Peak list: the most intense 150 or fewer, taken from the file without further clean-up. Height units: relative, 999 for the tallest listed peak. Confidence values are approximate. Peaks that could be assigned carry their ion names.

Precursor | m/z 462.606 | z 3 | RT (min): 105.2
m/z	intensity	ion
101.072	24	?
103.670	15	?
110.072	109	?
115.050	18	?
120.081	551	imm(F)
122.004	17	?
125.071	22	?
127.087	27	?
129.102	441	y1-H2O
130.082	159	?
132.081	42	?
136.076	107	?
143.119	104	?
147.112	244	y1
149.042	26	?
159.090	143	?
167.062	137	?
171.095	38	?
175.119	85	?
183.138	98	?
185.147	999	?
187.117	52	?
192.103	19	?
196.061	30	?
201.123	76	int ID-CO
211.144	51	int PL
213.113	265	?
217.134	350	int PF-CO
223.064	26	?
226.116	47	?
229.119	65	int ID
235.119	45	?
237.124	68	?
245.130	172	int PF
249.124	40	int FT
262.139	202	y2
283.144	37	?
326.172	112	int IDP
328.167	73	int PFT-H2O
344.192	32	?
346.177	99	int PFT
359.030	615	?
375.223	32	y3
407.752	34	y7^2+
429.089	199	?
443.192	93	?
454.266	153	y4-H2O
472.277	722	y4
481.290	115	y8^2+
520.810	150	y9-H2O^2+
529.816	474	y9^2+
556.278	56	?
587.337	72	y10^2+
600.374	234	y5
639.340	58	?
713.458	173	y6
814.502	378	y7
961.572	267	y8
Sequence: VIDPFTIKPLDK
Match probability: 0.99
Formula: C66H108N14O18
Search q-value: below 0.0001
Organism: Gallus gallus
Observed mass: 1384.796 Da
Order not shown by the fragments: V1-I2

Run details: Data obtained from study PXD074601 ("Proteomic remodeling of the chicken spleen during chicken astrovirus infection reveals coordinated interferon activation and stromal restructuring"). Organism: Gallus gallus. Experimental condition: strain: specific-pathogen-free White Leghorn; material: spleen; time: 4 days post-infection. The digest was prepared with trypsin. Instrument for these spectra: Q Exactive.